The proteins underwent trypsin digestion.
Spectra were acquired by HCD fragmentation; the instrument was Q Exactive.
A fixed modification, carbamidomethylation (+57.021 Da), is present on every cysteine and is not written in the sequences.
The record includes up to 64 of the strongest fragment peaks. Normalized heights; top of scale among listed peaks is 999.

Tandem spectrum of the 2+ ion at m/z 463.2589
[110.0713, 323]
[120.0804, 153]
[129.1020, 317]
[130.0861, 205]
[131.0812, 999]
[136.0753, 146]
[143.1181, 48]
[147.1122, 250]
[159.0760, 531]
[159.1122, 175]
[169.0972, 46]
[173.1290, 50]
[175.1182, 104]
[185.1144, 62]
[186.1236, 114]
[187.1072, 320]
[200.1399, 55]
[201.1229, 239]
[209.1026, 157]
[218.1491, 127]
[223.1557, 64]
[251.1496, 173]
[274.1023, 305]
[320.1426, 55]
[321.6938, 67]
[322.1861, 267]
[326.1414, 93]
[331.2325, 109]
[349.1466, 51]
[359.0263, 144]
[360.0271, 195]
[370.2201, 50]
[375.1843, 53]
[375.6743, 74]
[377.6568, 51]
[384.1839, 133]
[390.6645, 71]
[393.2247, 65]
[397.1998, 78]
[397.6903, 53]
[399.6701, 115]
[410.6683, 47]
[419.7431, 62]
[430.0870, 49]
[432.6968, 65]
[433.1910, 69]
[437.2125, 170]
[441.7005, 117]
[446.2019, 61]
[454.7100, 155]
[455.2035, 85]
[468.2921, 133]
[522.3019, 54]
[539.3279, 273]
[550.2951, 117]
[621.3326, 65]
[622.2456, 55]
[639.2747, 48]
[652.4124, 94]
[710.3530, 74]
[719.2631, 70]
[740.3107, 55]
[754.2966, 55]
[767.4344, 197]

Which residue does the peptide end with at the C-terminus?
Lysine [K].

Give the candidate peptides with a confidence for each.
1) SADIAHLAK | 99%

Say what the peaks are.
m/z 110.0713: immonium H
m/z 129.1020: y1-H2O+
m/z 130.0861: y1-NH3+
m/z 131.0812: a2+
m/z 147.1122: y1+
m/z 159.0760: b2+
m/z 200.1399: y2-H2O+
m/z 201.1229: y2-NH3+
m/z 209.1026: int(AH)
m/z 218.1491: y2+
m/z 223.1557: int(HL-CO)
m/z 251.1496: int(HL)
m/z 274.1023: b3+
m/z 322.1861: int(IAH)
m/z 331.2325: y3+
m/z 393.2247: int(AHLA)
m/z 419.7431: y8++
m/z 437.2125: int(DIAH)
m/z 468.2921: y4+
m/z 522.3019: y5-NH3+
m/z 539.3279: y5+
m/z 652.4124: y6+
m/z 767.4344: y7+

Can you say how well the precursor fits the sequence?
The m/z calculates to 463.2587, so the error is +0.4 ppm.

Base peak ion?
The m/z 131.0812 peak is a2+, meaning the first 2 residues (SA), charge 1+, minus CO.

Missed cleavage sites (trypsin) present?
No missed sites.